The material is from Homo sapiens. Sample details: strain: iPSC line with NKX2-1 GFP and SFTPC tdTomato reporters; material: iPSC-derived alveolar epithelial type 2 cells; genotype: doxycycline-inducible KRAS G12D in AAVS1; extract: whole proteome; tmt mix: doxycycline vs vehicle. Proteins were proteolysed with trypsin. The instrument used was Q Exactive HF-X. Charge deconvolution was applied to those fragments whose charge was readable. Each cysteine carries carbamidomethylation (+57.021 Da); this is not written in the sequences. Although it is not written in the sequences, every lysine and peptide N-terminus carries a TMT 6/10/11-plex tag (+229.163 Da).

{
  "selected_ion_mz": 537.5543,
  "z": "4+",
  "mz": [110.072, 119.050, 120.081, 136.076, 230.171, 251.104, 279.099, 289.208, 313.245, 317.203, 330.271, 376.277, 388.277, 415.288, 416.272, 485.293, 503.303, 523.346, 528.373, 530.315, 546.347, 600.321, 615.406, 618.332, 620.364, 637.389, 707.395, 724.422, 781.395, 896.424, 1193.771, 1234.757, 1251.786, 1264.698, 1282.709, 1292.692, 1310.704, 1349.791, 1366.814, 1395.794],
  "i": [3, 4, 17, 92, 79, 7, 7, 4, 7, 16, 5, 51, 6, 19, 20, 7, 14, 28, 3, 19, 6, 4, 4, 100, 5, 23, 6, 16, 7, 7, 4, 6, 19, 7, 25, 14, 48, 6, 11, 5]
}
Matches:
#1 SVSDYDGKLSNFK - firm
PTMs: only the fixed ones
Elemental formula: C88[13C]12H158N19[15N]3O29
Error: +0.1 ppm
Matched intensity: 94%
Bonds covered: 11 of 12
Protein: Protein disulfide-isomerase (P4HB, P07237)
Residues: 264-276
Species: Homo sapiens
Order taken from the database: G7-K8
Assignments: y1 (376.277), y2 (523.346), y3 (637.389), y4 (724.422), y7 (1251.786), y8 (1366.814), b1 (317.203), b2 (416.272), b3 (503.303), b4 (618.332), b5 (781.395), b6 (896.424), b8 (1310.704), y3-NH3 (620.364), y4-NH3 (707.395), y7-NH3 (1234.757), y8-NH3 (1349.791), b3-H2O (485.293), b4-H2O (600.321), b8-H2O (1292.692), a1 (289.208), a2 (388.277), a8 (1282.709), internal DY-CO (251.104), internal DY (279.099), internal GK (415.288), internal GKL (528.373), internal DGK (530.315), internal GKLS (615.406), immonium F (120.081), immonium Y (136.076), intact tag (230.171)